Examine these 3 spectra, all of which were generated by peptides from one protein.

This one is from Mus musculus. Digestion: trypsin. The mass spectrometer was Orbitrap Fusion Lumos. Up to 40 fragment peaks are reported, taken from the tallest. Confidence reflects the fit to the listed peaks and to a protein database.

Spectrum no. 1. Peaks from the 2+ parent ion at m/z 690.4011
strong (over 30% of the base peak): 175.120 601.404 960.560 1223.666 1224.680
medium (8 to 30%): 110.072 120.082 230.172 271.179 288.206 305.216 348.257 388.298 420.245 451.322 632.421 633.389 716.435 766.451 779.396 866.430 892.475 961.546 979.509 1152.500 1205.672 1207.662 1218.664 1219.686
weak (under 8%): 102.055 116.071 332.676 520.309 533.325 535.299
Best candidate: [TMTpro]-DIMDSLILR
Estimated probability: 99%
Fragment assignments:
* 175.120 = y1
* 271.179 = y2-NH3
* 288.206 = y2
* 305.216 = tag ion
* 420.245 = b1
* 533.325 = b2
* 601.404 = y5
* 716.435 = y6
* 779.396 = b4
* 866.430 = b5
* 960.560 = y8
* 979.509 = b6
* 1205.672 = b8

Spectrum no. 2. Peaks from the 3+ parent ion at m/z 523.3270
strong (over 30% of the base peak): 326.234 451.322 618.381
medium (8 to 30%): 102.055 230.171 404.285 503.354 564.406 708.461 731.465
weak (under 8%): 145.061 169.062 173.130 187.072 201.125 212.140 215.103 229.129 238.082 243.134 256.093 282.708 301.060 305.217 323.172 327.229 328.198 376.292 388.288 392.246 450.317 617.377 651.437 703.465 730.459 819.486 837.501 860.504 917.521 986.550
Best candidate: [TMTpro]-VVDLEGSLK[TMTpro]
Estimated probability: 99%
Fragment assignments:
* 102.055 = E immonium
* 145.061 = internal GS
* 169.062 = internal EG-H2O
* 173.130 = internal SL-CO
* 187.072 = internal EG
* 201.125 = internal SL
* 215.103 = internal VD
* 243.134 = internal LE
* 282.708 = y2(2+)
* 305.217 = tag ion
* 376.292 = a1
* 404.285 = b1
* 451.322 = y1
* 503.354 = b2
* 564.406 = y2
* 618.381 = b3
* 651.437 = y3
* 703.465 = a4
* 708.461 = y4
* 731.465 = b4
* 819.486 = y5-H2O
* 837.501 = y5
* 860.504 = b5
* 917.521 = b6
* 986.550 = b7-H2O

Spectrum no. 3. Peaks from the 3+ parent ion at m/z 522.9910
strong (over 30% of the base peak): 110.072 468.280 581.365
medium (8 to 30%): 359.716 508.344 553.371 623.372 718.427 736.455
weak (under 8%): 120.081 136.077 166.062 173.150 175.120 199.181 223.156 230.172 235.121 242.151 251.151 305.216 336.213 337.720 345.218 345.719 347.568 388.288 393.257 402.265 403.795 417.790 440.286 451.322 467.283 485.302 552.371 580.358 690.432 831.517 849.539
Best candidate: [TMTpro]-YLHLLDGK[TMTpro]
Estimated probability: 99%
Fragment assignments:
* 110.072 = H immonium
* 136.077 = Y immonium
* 223.156 = internal LH-CO
* 251.151 = internal LH
* 305.216 = tag ion
* 359.716 = b3(2+)
* 440.286 = a1
* 451.322 = y1
* 468.280 = b1
* 508.344 = y2
* 553.371 = a2
* 581.365 = b2
* 623.372 = y3
* 690.432 = a3
* 718.427 = b3
* 736.455 = y4
* 831.517 = b4
* 849.539 = y5

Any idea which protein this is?
Leucine-rich repeat-containing protein 47 (Lrrc47, Q505F5).

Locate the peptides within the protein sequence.
YLHLLDGK (437-444), DIMDSLILR (493-501), VVDLEGSLK (553-561).

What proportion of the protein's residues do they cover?
The peptides include 26 of the 581 residues of the protein (4%).